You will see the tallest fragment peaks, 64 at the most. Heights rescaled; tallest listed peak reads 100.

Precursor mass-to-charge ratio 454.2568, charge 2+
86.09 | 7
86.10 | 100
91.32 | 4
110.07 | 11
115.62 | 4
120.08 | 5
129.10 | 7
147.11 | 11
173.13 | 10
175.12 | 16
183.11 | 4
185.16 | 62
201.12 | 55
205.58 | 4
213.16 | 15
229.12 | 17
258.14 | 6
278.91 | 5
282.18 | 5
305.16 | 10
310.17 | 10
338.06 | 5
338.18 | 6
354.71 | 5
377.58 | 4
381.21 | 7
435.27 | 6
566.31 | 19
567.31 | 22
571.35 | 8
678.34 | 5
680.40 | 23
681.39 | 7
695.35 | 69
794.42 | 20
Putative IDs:
#1 IVEMLFR (prob. 0.98)
Mods: none; Elemental formula: C42H70N10O10S; Precursor error: -0.7 ppm; Backbone bonds with an ion: 5 of 6; Order not fixed by the main ion series: L5-F6
Fragment matches: imm(L/I) = 86.10, imm(F) = 120.08, y1 = 175.12, a2 = 185.16, internal-VE-CO = 201.12, b2 = 213.16, internal-VE = 229.12, y2-NH3 = 305.16, y3 = 435.27, y4 = 566.31, y5 = 695.35, y6 = 794.42

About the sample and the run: Derived from Arabidopsis thaliana. Experimental condition: material: seedlings; time: 1 week old; genotype: wild type; treatment: GFP-Trap pull-down; extract: GFP-Trap immunoprecipitate, on-bead digest. Enzymatic digestion was performed using trypsin. Instrument = Orbitrap Eclipse; fragmentation = HCD.